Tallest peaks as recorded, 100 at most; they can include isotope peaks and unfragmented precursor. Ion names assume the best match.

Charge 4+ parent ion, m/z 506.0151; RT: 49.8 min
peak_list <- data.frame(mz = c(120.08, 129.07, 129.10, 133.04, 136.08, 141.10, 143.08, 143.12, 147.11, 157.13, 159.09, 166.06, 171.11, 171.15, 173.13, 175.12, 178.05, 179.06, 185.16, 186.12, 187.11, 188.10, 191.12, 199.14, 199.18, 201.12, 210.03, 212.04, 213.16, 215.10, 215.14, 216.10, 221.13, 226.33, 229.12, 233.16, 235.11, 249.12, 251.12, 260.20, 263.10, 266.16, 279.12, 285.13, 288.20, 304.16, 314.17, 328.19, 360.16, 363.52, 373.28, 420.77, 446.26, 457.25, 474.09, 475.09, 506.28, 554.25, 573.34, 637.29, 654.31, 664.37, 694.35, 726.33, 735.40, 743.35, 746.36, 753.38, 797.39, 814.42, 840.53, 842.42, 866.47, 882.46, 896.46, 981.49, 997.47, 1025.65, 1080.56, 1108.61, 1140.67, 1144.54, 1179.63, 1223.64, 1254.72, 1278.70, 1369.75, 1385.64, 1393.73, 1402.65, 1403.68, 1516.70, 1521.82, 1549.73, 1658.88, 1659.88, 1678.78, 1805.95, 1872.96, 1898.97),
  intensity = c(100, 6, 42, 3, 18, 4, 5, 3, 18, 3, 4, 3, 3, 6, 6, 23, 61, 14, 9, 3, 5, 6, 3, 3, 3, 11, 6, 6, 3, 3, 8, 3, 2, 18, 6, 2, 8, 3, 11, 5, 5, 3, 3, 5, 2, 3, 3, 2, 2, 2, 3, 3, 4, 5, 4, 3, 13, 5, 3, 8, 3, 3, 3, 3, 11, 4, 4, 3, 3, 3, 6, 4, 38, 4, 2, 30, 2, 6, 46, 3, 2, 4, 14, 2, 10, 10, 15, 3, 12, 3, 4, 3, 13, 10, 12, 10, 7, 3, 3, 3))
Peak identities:
175.12	y1
654.31	y4
753.38	y5
866.47	y6
981.49	y7
1080.56	y8
1179.63	y9
1278.70	y10
1393.73	y11
1521.82	y12
1658.88	y13
1805.95	y14
216.10	b2
743.35	b6
842.42	b7
637.29	y4-NH3
726.33	b6-NH3
188.10	a2
814.42	a7
171.15	internal VV-CO
185.16	internal LV-CO
187.11	internal DV-CO
199.14	internal VV
201.12	internal DL-CO
213.16	internal LV
215.10	internal DV
221.13	internal TF-CO
229.12	internal DL
249.12	internal TF
266.16	internal HK
285.13	internal FH
314.17	internal DVV
328.19	internal VDL
120.08	imm F
133.04	imm C(cam)
136.08	imm Y
1659.88	y13 isotope
ID: NTFHKDVVVDLVC(+57.02)YRR
Probability correct: 99%
Elemental formula: C89H141N27O25S; Calculated monoisotopic mass: 2020.0313 Da; Precursor mass error: +0.0 ppm; Residues whose order the peaks leave open: N1-T2, C13-R15

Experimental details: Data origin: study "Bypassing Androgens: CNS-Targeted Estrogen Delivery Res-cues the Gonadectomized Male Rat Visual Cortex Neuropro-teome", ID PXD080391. Sample source (organism): Rattus norvegicus. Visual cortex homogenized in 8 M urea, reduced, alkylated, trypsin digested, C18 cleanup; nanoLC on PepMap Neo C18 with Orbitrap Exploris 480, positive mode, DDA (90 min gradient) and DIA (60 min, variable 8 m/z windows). Recorded for this sample: strain: Brown Norway; material: visual cortex; treatment: orchiectomy. For digestion, trypsin was used. The spectra were recorded on Orbitrap Exploris 480.